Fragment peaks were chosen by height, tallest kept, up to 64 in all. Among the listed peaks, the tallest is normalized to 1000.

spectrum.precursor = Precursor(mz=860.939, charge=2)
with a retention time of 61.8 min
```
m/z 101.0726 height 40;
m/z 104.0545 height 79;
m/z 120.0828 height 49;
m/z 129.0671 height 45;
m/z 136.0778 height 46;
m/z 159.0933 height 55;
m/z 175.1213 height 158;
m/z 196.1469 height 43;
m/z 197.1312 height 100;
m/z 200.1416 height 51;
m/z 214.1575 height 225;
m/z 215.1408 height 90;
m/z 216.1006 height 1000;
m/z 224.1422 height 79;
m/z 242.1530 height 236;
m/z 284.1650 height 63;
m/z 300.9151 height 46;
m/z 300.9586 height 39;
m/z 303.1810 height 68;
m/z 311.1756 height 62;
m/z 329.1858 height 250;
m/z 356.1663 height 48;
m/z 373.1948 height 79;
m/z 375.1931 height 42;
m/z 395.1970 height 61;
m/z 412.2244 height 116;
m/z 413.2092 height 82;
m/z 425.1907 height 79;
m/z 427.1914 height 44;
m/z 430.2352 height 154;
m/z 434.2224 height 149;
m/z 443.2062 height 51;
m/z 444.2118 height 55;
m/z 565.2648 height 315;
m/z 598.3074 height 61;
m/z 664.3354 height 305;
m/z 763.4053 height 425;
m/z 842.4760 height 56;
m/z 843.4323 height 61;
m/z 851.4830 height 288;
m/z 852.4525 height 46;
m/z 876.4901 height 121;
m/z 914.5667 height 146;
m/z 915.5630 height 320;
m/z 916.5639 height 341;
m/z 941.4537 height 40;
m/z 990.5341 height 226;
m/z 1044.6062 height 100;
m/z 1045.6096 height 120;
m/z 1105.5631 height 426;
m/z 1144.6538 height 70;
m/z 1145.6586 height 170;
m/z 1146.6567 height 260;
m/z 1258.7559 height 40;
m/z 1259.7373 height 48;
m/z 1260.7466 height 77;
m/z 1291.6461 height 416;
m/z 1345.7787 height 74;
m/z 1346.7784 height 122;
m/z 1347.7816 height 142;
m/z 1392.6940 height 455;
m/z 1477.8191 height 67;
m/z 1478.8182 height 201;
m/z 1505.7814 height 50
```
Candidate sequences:
* TNITWDNIVVMMQR (0.99)
Mods: none | Elemental formula: C74H121N21O22S2 | Bond coverage: 12 of 13 | Measured neutral mass: 1719.863 Da | Order not shown by the fragments: T1-N2
Marked peaks:
101.0726,imm Q
104.0545,imm M
159.0933,imm W
175.1213,y1+
197.1312,internal-IT-H2O
215.1408,internal-IT
216.1006,b2+
303.1810,y2+
311.1756,b3-H2O+
329.1858,b3+
412.2244,b4-H2O+
413.2092,b4-NH3+
430.2352,b4+
434.2224,y3+
565.2648,y4+
598.3074,b5-H2O+
664.3354,y5+
763.4053,y6+
876.4901,y7+
941.4537,b8-NH3+
990.5341,y8+
1105.5631,y9+
1291.6461,y10+
1392.6940,y11+
1505.7814,y12+

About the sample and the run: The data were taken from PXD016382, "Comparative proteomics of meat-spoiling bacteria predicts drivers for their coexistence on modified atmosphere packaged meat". Sample conditions: material: bacterial cells; medium: meat simulation medium; time: exponential growth phase. Digestion was done with trypsin. Acquisition details: instrument Q Exactive HF-X, fragmentation HCD.